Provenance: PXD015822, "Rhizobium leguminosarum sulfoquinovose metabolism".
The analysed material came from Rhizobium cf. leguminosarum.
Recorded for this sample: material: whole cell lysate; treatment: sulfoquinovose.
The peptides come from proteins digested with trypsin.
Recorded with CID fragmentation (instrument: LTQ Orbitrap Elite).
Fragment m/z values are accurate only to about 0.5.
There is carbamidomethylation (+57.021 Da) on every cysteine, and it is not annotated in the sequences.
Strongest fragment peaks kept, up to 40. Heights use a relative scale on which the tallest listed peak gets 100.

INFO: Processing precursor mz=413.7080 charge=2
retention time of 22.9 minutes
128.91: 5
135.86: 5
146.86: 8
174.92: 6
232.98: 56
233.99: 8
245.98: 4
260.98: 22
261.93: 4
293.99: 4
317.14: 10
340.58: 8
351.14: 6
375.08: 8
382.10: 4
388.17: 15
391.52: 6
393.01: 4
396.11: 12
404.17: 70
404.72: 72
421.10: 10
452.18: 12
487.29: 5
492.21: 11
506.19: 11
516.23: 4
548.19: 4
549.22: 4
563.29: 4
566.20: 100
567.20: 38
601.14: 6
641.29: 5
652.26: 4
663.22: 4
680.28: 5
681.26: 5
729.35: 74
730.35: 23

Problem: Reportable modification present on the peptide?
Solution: No, none to report.

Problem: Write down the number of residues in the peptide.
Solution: 7 residues in total.

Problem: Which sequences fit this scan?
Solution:
1. PYNTGFK (99%)

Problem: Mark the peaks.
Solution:
Y immonium	135.86
a2	232.98
b2	260.98
y2	293.99
y3	351.14
b3	375.08
parent-H2O++	404.72
y4	452.18
b5-NH3	516.23
y5-H2O	548.19
y5	566.20
y5 isotope	567.20
a6	652.26
b6-NH3	663.22
b6	680.28
y6	729.35
y6 isotope	730.35